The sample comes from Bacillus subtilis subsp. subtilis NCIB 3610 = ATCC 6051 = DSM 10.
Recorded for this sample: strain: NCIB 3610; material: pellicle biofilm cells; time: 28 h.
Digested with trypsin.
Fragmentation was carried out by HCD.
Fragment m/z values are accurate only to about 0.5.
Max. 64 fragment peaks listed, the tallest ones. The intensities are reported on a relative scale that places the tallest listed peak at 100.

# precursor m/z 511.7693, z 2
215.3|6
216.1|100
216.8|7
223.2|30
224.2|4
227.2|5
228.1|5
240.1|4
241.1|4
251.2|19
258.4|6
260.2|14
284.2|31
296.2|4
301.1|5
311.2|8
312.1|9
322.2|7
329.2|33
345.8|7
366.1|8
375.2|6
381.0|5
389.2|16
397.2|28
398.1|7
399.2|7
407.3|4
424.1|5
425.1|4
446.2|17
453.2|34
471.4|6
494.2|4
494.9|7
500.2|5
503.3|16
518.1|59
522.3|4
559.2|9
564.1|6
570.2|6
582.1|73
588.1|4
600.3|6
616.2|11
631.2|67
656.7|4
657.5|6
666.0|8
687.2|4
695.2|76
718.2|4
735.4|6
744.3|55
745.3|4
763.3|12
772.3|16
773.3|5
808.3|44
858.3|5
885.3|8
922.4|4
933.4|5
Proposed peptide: HISDYFLK
Estimated confidence: 0.90
Runners-up: none
Modified residues: none; Molecular formula: C49H71N11O13; Calculated monoisotopic mass: 1021.5233 Da; Matched intensity: 18%; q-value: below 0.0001; Protein's organism: Bacillus subtilis; Measured neutral mass: 1021.524 Da
What each peak is:
| m/z | ion |
|---|---|
| 260.2 | y2 |
| 407.3 | y3 |
| 570.2 | y4 |
| 772.3 | y6 |
| 885.3 | y7 |
| 251.2 | b2 |
| 453.2 | b4 |
| 616.2 | b5 |
| 763.3 | b6 |
| 389.2 | y3-H2O |
| 858.3 | b7-H2O |
| 223.2 | a2 |
| 773.3 | y6 isotope |